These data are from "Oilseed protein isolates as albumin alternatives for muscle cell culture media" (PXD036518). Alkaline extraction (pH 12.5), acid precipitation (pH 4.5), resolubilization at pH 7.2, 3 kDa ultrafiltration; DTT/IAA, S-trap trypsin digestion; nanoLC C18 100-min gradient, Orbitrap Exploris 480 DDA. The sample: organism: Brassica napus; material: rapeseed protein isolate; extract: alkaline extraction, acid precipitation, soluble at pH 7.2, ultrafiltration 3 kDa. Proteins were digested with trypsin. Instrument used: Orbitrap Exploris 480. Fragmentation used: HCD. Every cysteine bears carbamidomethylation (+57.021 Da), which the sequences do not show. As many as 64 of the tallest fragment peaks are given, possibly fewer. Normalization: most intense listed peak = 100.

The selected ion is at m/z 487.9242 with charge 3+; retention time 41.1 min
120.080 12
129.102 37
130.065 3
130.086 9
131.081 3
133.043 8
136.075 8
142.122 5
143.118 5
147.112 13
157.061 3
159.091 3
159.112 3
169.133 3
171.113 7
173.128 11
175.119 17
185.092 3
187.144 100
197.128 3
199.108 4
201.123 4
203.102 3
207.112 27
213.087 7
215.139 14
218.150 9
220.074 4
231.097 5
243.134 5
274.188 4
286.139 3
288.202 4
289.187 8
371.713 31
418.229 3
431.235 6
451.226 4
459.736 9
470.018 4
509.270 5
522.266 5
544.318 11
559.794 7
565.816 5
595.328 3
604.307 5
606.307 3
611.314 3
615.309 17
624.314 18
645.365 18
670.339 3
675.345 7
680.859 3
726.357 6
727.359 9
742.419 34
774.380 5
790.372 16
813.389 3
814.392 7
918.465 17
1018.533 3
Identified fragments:
187.144  a2
129.102  y1-H2O
624.314  y11 2+
615.309  y11-H2O 2+
918.465  y8
790.372  y7
215.139  b2
147.112  y1
459.736  y8 2+
218.150  y2
130.086  y1-NH3
289.187  y3
213.087  internal ET-H2O
675.345  y6
559.794  y10 2+
509.270  y9 2+
231.097  internal ET
243.134  internal IE
604.307  y5
451.226  y8-NH3 2+
201.123  y2-NH3
418.229  y4
197.128  b2-H2O
680.859  y12 2+
159.091  Imm-W
203.102  internal ET-CO
Proposed sequence: TIETVKDAWEAAK
Certainty: 99%
Matched intensity: 53% | Bond coverage: 12 of 12 | Neutral mass: 1460.751 Da